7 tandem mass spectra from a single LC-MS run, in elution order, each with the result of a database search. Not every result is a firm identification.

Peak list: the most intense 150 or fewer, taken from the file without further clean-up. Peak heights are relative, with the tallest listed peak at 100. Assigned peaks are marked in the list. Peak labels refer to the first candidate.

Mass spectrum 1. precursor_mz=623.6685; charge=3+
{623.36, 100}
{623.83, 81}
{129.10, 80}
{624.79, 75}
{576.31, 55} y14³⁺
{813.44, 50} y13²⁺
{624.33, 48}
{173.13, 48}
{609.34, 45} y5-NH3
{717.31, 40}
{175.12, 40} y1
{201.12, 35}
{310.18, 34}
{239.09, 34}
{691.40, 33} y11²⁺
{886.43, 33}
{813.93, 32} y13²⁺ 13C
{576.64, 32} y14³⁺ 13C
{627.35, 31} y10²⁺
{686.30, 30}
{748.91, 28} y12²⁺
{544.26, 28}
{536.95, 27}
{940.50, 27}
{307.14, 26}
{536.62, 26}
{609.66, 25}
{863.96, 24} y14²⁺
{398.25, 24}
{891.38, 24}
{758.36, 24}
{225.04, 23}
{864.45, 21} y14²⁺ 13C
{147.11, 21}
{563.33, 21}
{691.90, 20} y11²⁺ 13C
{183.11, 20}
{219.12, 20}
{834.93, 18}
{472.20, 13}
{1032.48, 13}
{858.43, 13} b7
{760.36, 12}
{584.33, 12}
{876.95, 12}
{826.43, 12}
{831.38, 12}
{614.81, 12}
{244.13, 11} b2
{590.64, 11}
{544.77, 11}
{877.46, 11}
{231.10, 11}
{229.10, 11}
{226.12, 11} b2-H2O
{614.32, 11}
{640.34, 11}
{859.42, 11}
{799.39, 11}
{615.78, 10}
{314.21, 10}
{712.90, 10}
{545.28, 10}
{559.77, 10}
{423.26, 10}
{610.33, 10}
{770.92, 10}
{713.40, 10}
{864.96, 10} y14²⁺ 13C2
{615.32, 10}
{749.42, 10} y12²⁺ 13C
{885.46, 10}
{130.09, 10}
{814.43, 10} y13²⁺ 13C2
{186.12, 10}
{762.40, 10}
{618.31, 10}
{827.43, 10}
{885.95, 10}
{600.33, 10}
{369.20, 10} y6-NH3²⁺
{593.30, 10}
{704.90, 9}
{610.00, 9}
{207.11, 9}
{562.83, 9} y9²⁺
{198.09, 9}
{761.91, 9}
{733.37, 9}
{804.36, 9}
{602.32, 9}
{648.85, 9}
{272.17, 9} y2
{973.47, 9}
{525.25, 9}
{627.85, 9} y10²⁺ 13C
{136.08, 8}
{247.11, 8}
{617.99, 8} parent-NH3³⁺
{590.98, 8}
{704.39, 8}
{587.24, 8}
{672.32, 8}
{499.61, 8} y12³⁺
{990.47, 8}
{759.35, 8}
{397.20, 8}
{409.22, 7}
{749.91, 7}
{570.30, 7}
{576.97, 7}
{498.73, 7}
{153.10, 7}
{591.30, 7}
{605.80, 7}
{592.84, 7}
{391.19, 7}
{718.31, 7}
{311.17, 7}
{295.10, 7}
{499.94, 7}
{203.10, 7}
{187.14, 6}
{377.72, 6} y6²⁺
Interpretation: [Carbamyl]-VTEDKELKEQPTRPR
Estimated probability: 65%
Other contenders: -

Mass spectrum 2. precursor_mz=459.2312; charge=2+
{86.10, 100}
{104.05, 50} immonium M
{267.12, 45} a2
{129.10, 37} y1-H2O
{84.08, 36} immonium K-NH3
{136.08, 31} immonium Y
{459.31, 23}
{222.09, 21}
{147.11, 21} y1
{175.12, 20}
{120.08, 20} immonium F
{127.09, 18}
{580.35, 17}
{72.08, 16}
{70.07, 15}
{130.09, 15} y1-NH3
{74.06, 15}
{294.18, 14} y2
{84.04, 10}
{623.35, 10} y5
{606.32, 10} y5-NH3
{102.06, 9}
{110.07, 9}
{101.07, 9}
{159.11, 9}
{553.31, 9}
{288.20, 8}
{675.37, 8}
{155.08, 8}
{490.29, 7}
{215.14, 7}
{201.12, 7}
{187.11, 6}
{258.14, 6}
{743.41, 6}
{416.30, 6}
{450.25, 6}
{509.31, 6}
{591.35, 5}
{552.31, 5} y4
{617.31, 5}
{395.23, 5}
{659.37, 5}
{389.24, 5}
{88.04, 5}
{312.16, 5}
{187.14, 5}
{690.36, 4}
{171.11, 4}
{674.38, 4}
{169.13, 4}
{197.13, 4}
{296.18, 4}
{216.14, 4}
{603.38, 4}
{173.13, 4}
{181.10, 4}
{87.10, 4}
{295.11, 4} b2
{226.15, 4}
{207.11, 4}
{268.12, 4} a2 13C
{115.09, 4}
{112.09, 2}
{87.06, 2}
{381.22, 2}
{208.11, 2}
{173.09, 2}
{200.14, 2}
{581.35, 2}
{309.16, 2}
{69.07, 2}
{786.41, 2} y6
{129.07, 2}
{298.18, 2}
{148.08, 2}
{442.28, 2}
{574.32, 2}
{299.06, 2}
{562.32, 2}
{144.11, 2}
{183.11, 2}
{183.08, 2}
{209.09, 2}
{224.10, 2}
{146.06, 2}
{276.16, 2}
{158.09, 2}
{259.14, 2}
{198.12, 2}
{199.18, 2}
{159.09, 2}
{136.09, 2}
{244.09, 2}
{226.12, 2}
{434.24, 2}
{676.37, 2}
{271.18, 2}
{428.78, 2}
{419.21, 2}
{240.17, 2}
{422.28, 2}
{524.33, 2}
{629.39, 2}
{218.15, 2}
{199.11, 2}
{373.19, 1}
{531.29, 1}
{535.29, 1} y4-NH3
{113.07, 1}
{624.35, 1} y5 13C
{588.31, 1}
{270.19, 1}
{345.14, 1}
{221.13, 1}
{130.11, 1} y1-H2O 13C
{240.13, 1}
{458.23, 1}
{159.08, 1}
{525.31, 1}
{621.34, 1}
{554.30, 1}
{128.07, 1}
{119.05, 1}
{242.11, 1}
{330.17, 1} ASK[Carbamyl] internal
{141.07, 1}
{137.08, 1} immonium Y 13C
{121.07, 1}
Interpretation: MYASK[Carbamyl]FK
Estimated probability: 40%
Other contenders: [Carbamyl]-MYASKFK - 30%
Same sequence; the site is what is uncertain.

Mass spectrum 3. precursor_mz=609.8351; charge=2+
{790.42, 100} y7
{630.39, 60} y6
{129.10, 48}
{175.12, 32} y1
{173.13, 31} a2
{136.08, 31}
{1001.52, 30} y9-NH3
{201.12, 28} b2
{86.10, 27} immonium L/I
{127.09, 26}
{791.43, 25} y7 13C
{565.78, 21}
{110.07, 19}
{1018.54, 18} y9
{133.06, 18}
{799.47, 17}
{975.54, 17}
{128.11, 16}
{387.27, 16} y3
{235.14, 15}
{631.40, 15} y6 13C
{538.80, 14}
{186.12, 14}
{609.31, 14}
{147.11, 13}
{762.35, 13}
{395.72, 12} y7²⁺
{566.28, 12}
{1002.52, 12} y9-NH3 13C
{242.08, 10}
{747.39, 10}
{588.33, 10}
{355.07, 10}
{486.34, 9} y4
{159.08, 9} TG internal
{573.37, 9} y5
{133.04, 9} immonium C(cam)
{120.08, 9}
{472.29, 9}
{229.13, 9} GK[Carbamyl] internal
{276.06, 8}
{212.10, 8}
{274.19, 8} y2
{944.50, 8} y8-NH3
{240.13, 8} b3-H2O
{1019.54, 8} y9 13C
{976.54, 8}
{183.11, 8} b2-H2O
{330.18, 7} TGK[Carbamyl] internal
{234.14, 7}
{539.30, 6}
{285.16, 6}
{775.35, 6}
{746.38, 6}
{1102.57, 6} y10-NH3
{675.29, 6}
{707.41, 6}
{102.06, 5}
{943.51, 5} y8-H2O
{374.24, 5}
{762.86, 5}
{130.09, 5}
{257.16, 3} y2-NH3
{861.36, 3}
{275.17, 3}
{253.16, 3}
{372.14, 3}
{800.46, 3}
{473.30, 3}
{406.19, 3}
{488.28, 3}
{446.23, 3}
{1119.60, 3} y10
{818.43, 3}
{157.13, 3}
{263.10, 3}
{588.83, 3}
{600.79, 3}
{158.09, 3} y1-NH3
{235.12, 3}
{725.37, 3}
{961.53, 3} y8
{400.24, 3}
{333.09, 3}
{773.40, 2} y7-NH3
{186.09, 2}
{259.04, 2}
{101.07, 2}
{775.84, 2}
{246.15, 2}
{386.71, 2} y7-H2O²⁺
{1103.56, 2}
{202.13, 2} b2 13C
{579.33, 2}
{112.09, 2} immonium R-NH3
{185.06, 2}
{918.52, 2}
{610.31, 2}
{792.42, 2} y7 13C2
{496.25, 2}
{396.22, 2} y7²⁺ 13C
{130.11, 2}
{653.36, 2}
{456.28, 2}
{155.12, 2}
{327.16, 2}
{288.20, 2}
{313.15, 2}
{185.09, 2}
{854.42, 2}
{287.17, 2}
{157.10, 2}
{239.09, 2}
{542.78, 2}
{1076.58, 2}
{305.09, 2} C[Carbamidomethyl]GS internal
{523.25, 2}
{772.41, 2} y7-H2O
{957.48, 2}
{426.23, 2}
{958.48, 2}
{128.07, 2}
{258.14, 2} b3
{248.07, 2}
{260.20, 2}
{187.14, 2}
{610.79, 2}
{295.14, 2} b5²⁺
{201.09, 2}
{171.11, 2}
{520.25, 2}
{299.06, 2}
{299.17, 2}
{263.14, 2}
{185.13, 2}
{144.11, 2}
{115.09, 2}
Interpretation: VTGK[Carbamyl]C[Carbamidomethyl]GSVLVR
Estimated probability: 90%
Other contenders: -
Share of listed intensity explained: 48% | Residues whose order the peaks leave open: none

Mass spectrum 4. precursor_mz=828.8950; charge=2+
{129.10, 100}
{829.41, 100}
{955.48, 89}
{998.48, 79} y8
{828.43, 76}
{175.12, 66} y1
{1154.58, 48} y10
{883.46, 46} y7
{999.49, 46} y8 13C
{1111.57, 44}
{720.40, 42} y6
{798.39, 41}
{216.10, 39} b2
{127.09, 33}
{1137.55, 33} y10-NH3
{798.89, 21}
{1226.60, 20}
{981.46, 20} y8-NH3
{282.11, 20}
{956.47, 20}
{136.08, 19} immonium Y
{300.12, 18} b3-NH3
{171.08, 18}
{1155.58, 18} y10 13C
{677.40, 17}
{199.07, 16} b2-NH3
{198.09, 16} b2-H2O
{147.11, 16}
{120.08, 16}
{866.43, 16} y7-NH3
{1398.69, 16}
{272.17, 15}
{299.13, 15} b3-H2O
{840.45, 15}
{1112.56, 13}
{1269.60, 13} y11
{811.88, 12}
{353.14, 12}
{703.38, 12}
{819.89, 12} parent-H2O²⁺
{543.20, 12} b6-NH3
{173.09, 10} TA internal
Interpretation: QSTADGVDYSSSLK[Carbamyl]R
Estimated probability: 80%
Other contenders: -

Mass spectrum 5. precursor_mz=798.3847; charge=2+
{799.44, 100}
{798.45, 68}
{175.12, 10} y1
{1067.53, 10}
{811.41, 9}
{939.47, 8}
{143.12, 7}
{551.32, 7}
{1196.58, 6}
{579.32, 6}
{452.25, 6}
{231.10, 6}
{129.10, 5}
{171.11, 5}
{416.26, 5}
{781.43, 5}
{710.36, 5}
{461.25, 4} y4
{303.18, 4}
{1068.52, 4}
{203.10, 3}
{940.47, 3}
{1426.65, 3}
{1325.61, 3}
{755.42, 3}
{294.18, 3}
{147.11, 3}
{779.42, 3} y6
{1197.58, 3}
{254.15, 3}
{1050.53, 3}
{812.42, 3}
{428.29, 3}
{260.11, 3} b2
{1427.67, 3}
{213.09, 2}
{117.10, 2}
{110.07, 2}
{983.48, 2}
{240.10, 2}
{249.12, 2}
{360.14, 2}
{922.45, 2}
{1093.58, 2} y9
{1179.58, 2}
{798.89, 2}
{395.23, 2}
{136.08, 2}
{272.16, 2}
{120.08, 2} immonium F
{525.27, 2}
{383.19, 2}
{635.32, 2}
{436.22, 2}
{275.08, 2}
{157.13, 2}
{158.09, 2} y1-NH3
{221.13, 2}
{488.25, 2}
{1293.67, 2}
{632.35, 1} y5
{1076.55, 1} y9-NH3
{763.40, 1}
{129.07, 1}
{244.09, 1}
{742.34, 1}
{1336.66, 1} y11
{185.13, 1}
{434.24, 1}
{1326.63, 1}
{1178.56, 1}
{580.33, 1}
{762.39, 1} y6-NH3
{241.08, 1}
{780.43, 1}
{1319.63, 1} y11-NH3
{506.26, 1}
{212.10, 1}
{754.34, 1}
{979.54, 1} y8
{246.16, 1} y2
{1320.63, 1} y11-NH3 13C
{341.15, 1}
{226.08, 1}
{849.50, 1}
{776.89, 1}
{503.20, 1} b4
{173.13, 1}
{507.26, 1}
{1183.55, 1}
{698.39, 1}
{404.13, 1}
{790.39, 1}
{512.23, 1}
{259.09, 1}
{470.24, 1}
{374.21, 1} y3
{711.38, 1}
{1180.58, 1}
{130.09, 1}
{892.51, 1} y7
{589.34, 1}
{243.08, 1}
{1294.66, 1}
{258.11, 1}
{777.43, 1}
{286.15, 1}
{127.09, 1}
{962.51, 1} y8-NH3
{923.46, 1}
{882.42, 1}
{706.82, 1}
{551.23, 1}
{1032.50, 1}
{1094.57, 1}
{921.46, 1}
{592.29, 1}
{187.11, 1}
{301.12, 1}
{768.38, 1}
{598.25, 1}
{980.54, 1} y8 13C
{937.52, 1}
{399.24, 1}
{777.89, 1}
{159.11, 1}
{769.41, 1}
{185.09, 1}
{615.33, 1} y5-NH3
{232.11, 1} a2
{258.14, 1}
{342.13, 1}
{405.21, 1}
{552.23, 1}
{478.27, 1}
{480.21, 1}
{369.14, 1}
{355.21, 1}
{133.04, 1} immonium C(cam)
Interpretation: VC[Carbamidomethyl]NENSLFK[Carbamyl]SQAR
Estimated probability: 90%
Other contenders: -
Share of listed intensity explained: 9% | From protein: Clathrin heavy chain (DPMN_010657, A0A9D4N2J7) | Residues whose order the peaks leave open: V1-C2, N3-E4

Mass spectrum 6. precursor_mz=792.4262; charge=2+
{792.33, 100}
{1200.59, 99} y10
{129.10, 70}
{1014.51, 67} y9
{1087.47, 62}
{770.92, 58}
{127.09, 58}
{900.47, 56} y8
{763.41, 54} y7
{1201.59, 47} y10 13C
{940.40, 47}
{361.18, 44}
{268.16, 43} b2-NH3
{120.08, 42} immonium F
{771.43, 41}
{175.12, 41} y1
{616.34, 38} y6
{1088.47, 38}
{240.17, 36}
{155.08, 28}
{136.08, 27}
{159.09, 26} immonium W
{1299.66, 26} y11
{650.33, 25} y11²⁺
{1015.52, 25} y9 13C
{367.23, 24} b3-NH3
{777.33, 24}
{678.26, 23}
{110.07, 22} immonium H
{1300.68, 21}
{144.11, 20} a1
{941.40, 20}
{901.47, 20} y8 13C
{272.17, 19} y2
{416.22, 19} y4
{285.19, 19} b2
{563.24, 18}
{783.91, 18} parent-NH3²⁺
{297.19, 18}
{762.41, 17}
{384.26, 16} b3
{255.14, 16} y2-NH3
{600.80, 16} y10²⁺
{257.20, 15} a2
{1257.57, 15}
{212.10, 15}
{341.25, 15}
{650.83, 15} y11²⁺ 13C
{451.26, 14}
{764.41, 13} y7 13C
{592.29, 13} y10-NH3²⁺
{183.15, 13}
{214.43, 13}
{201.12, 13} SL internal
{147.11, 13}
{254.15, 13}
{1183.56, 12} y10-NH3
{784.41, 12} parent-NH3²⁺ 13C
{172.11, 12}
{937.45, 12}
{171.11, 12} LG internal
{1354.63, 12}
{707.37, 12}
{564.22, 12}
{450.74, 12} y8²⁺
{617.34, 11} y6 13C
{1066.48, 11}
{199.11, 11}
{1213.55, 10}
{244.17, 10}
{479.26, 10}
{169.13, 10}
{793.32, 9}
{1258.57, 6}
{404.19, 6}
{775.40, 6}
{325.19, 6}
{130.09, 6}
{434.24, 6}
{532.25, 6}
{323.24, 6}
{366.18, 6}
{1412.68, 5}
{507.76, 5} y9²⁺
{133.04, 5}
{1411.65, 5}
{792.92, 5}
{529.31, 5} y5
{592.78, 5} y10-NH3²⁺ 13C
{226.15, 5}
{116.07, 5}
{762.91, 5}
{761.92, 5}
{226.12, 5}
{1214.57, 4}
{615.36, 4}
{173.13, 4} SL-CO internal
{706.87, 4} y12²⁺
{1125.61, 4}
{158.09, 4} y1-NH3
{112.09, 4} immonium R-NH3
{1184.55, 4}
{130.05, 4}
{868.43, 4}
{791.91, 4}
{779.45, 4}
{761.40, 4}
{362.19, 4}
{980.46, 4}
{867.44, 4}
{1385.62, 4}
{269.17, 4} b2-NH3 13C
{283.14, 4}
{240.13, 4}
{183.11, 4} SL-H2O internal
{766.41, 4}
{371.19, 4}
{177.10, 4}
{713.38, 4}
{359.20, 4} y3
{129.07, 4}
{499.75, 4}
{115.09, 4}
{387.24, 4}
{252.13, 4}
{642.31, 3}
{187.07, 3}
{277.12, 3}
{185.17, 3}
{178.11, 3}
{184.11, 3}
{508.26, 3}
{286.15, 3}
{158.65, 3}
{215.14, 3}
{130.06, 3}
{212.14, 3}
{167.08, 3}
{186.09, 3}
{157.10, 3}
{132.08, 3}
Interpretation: K[Carbamyl]LVWNHFSLGSPR
Estimated probability: 75%
Other contenders: [Carbamyl]-KLVWNHFSLGSPR - 15%
Same sequence; the site is what is uncertain.
From protein: Fibrinogen C-terminal domain-containing protein (DPMN_129873, A0A9D4H9W5)

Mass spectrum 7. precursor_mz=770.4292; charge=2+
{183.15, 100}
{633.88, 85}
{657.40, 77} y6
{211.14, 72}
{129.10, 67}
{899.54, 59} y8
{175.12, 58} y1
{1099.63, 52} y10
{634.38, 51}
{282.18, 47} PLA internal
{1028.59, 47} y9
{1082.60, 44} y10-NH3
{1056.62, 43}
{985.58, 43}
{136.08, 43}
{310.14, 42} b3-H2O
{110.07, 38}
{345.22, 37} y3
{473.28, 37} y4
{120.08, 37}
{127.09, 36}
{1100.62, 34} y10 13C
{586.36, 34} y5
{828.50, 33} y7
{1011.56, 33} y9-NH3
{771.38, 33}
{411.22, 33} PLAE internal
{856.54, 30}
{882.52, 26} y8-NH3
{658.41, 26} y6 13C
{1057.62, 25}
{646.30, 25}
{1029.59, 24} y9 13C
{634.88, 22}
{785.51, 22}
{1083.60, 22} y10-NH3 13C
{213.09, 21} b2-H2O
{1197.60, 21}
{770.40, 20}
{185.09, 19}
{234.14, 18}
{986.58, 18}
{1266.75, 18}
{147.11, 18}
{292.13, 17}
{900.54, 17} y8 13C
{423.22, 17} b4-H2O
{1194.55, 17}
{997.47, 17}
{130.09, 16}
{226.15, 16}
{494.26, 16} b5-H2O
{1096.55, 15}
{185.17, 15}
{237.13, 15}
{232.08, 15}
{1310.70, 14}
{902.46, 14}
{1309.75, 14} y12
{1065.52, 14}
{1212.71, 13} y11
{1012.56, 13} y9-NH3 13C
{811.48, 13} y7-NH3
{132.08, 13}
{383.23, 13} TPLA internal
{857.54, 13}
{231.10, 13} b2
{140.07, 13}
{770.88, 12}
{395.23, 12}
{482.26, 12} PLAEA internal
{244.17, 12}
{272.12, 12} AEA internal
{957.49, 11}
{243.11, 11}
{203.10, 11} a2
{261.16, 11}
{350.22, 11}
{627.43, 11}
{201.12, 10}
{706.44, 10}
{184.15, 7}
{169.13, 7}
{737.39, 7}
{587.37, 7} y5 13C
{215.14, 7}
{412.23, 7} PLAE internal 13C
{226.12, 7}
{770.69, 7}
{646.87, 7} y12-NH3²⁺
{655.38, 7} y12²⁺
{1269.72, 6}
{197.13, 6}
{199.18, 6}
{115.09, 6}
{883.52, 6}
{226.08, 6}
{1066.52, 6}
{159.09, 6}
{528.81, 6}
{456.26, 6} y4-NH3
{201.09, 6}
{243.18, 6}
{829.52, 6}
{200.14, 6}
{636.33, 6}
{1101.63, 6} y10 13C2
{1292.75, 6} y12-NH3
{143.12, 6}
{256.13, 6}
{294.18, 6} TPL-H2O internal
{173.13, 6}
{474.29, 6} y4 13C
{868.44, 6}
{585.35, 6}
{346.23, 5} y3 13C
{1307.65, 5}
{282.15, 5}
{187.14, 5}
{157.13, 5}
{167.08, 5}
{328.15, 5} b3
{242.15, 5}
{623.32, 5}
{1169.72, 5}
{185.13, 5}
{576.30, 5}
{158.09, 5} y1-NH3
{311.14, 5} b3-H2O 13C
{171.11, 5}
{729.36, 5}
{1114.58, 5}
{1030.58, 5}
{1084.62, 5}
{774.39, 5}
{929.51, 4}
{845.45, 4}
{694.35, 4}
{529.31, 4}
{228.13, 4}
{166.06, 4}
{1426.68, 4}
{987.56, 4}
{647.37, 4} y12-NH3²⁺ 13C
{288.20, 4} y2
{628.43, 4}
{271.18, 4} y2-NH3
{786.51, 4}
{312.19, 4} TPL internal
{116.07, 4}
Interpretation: ETPLAEAK[Carbamyl]AIQGLR
Estimated probability: 90%
Other contenders: -
Share of listed intensity explained: 41% | From protein: Alanine--tRNA ligase (DPMN_169393, A0A9D4DV47) | Residues whose order the peaks leave open: E1-T2

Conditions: Origin (species): Dreissena polymorpha. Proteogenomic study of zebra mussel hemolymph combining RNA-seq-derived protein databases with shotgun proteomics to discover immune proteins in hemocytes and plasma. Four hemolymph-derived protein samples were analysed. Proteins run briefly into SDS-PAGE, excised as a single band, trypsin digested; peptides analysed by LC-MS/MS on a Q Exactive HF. Proteins were digested with trypsin.